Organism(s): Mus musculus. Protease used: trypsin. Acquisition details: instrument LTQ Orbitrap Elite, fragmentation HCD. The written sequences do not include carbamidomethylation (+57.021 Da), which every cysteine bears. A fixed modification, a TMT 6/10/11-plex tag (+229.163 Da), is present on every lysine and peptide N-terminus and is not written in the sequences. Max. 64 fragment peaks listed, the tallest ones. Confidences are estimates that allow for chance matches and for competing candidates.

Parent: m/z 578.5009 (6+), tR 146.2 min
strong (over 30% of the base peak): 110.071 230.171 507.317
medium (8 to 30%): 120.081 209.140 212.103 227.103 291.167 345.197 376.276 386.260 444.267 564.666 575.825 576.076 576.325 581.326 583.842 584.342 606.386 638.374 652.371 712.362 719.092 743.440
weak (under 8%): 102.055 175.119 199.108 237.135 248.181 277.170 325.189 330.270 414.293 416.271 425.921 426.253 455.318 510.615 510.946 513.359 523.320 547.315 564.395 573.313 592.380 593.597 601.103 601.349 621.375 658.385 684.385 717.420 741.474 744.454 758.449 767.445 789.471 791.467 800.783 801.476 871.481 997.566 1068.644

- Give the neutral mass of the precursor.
  3464.962 Da, where the mass equals 6 times (m/z − 1.00728).

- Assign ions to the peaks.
  102.055 = imm(E); 110.071 = imm(H); 199.108 = PE-CO internal; 209.140 = VH-CO internal; 212.103 = PN internal; 227.103 = PE internal; 230.171 = cleaved tag; 237.135 = VH internal; 291.167 = b3(2+); 325.189 = PNL internal; 345.197 = b1; 376.276 = y1; 416.271 = a2; 426.253 = b2-H2O; 444.267 = b2; 455.318 = PK internal; 507.317 = y2; 510.615 = b9(3+); 510.946 = b9(3+) 13C; 581.326 = b3; 583.842 = b6(2+); 584.342 = b6(2+) 13C; 592.380 = PKH internal; 606.386 = y3; 652.371 = b7(2+); 712.362 = b4; 743.440 = y4

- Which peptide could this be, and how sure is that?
  1) DVHMPKHPELADKNVPNLHVMK (0.99)

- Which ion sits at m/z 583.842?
  The ion at m/z 583.842 is b6(2+), corresponding to the first 6 residues (DVHMPK), charge 2+.

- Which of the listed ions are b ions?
  b1, b2, b3, b4, b6, b7 and b9.

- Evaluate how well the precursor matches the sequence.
  We calculate m/z 578.4999, so the error is +1.7 ppm.